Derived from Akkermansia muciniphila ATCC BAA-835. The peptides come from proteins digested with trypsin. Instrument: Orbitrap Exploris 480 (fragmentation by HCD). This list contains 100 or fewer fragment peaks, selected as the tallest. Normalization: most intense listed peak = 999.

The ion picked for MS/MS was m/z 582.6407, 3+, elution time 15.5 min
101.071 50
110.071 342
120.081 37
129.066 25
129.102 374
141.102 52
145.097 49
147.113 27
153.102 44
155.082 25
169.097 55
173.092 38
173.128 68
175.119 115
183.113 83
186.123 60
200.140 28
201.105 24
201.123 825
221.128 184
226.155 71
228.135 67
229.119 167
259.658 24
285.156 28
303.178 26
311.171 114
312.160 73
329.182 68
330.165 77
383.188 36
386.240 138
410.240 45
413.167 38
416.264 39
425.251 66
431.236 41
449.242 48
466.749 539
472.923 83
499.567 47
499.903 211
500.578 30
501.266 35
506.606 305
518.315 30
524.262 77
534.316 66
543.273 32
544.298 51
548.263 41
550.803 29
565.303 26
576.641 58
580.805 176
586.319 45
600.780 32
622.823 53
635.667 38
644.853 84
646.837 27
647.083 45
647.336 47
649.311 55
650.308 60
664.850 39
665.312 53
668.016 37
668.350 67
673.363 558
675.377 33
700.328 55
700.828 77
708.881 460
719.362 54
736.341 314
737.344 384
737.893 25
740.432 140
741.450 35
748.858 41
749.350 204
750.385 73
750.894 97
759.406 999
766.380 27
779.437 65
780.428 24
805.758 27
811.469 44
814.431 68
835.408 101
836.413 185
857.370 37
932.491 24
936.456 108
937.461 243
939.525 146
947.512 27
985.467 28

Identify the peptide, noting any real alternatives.
- DITAGKLDGRSSEIQR (0.90)

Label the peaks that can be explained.
175.119 = y1 | 303.178 = y2 | 416.264 = y3 | 719.362 = y6 | 932.491 = y8 | 466.749 = y8²⁺ | 524.262 = y9²⁺ | 580.805 = y10²⁺ | 644.853 = y11²⁺ | 673.363 = y12²⁺ | 708.881 = y13²⁺ | 472.923 = y13³⁺ | 759.406 = y14²⁺ | 506.606 = y14³⁺ | 544.298 = y15³⁺ | 229.119 = b2 | 330.165 = b3 | 586.319 = b6 | 814.431 = b8 | 664.850 = y12-NH3²⁺ | 750.894 = y14-NH3²⁺ | 201.123 = a2 | 576.641 = precursor-H2O³⁺ | 145.097 = int(TA-CO) | 155.082 = int(TA-H2O) | 173.092 = int(TA) | 186.123 = int(GK) | 101.071 = imm(Q)
Probably co-isolated: GAVTVSTNMAGR (2+, m/z 582.30): 129.066 = b2 | 228.135 = b3 | 329.182 = b4 | 548.263 = y5 | 649.311 = y6 | 736.341 = y7 | 835.408 = y8 | 936.456 = y9